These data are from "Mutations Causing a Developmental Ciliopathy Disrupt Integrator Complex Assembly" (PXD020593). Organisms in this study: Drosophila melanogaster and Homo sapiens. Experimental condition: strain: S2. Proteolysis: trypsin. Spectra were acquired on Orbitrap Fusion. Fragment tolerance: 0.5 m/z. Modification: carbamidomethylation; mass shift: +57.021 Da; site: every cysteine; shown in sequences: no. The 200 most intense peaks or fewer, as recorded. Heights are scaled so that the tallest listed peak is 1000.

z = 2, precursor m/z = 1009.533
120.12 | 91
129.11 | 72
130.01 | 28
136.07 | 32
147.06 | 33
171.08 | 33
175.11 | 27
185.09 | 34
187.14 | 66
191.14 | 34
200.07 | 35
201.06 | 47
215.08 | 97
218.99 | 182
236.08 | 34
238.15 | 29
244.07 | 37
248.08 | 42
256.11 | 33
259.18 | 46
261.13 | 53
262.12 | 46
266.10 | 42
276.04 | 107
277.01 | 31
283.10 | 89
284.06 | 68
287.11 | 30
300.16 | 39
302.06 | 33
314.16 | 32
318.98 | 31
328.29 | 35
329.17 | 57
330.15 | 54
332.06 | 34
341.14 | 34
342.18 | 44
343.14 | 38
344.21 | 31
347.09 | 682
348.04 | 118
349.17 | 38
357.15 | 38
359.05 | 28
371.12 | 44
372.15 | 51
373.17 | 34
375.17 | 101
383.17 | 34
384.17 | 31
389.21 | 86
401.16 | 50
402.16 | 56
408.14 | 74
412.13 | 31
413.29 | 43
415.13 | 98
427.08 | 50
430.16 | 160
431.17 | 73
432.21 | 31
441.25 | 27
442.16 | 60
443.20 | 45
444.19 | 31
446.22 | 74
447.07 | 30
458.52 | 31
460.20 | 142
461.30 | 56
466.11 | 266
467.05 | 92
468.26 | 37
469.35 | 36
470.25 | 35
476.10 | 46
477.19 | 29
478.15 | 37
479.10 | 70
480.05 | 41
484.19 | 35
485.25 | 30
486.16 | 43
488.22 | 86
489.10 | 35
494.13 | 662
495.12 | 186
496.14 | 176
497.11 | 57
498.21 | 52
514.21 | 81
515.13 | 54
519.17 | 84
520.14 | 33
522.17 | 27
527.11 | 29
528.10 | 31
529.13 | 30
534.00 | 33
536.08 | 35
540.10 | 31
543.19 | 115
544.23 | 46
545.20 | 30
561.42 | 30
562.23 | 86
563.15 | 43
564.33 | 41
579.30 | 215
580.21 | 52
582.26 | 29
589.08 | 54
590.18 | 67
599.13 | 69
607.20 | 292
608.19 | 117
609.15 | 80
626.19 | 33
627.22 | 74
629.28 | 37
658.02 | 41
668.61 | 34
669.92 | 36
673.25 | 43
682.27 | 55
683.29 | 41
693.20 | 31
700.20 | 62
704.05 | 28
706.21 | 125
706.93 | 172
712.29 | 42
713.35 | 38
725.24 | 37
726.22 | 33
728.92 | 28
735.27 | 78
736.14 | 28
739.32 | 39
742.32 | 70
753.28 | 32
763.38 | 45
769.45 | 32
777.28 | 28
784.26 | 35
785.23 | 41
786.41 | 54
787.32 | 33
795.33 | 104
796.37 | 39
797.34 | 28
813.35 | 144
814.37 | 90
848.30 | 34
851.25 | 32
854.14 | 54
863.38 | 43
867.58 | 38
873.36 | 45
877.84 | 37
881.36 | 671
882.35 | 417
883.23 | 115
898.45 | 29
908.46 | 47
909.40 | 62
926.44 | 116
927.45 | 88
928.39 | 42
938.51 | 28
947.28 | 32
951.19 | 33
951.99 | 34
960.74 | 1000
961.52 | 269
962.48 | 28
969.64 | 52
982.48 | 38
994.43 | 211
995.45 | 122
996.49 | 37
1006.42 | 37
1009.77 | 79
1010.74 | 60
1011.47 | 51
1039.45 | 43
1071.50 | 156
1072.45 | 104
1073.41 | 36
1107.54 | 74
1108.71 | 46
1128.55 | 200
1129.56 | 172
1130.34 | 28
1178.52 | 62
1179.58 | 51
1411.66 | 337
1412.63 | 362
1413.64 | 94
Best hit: M(ox)AQFIPWGPTSIQVALSR, 99%
Modified residues: oxidation on M1 | Theoretical neutral mass: 2017.0455 Da | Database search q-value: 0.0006 | Precursor neutral mass: 2017.051 Da
Identified fragments:
347.09  b3
494.13  b4
1412.63  y13 13C
1411.66  y13
607.20  b5
466.11  a4
579.30  a5
1128.55  y11
495.12  b4 13C
218.99  b2
1129.56  y11 13C
1071.50  y10
706.21  y13²⁺
608.19  b5 13C
1072.45  y10 13C
375.17  y3
120.12  Imm-F
488.22  y9²⁺
446.22  y4
590.18  b5-NH3
786.41  y7
201.06  b2-H2O
476.10  b4-H2O
262.12  y2
673.25  y6
357.15  y3-H2O
244.07  y2-H2O
787.32  y7 13C
947.28  b8
447.07  y4 13C
175.11  y1